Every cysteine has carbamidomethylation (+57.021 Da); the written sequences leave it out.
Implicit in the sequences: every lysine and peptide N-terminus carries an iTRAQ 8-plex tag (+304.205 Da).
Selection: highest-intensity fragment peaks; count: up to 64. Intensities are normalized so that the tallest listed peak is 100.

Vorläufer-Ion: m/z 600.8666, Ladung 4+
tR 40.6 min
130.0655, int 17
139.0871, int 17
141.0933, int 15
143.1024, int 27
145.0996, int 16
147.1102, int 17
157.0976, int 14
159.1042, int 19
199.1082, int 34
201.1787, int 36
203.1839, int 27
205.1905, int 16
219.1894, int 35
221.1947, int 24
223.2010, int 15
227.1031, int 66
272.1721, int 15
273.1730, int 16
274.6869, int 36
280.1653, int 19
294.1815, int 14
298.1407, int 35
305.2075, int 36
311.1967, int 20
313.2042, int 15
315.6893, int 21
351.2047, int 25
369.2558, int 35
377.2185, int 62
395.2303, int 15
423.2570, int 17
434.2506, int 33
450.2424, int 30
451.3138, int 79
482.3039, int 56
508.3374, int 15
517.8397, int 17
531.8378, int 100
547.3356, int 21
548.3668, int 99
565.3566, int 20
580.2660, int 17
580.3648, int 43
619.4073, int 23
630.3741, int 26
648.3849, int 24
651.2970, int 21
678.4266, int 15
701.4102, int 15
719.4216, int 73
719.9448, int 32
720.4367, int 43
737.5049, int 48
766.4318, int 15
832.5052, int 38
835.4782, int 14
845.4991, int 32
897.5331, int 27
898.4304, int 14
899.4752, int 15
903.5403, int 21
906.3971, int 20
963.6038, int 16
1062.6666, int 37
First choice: KPEVPPVTVPEAPK
Posterior probability: 0.99
PTMs: only the fixed ones
Chemical formula: C90[13C]21H186N25[15N]3O29
Explained intensity: 50%
Cleavages seen: 9 of 13
Species: Sus scrofa
Precursor neutral mass: 2399.437 Da
What each peak is: int. PE-CO (199.1082); int. PE (227.1031); y2(2+) (274.6869); int. VPP (294.1815); tag ion (305.2075); b1(2+) (369.2558); y5(2+) (423.2570); y1 (451.3138); b3(2+) (482.3039); b4(2+) (531.8378); y2 (548.3668); b5(2+) (580.3648); y3 (619.4073); b7(2+) (678.4266); y11(2+) (719.4216); b8-H2O(2+) (719.9448); b8-NH3(2+) (720.4367); b1 (737.5049); y5 (845.4991); b3 (963.6038); b4 (1062.6666)

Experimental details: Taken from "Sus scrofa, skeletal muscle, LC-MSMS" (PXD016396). The sample comes from Sus scrofa domesticus. Enzyme used for proteolysis: trypsin. The measurements used Orbitrap Fusion as the mass spectrometer and HCD for fragmentation.